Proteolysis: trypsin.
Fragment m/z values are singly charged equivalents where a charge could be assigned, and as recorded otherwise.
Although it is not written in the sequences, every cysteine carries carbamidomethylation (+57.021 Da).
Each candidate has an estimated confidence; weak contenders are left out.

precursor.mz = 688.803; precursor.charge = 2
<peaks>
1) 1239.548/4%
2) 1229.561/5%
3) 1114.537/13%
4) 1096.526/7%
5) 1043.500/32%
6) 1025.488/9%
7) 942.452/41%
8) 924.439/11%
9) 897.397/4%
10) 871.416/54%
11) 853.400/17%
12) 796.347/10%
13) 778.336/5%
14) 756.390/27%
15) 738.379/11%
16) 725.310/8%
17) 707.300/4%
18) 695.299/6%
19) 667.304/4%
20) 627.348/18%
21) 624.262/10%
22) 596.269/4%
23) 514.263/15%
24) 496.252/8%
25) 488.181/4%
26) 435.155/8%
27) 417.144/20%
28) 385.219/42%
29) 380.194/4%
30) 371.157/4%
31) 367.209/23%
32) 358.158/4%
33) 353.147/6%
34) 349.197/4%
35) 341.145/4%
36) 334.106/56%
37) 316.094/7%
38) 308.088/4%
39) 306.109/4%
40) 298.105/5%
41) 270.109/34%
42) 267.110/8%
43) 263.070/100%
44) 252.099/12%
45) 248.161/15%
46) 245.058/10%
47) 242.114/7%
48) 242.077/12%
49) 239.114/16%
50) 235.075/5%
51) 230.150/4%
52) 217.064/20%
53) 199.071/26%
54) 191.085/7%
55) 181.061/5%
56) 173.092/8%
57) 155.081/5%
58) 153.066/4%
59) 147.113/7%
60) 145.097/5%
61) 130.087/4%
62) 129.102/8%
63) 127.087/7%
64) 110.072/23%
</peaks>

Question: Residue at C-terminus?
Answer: Lysine [K].

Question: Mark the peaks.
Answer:
b2: 263.07
b3: 334.11
y7: 871.42
y3: 385.22
y8: 942.45
b3-CH4SO: 270.11
y9: 1043.50
y6: 756.39
b2-CH4SO: 199.07
y3-H2O: 367.21
immonium H: 110.07
b4-H2O: 417.14
y5: 627.35
y7-H2O: 853.40
internal HT: 239.11
y2: 248.16
y4: 514.26
y10: 1114.54
y6-H2O: 738.38
y8-H2O: 924.44
b2-H2O: 245.06
y9-H2O: 1025.49
b4: 435.16
y1-H2O: 129.10
y4-H2O: 496.25
internal AT: 173.09
internal EH: 267.11
b3-H2O: 316.09
y1: 147.11
y10-H2O: 1096.53
internal AT-CO: 145.10
y11: 1229.56
internal AT-H2O: 155.08
a2: 235.08
b4-CH4SO: 371.16
y1-NH3: 130.09
y2-H2O: 230.15
b5-H2O: 488.18
internal LEH: 380.19
a3: 306.11

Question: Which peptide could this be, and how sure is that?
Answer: M(ox)DATAN(deam)ELEHTK
Probability correct: 0.99
Close rivals: none

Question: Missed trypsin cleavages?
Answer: There are none.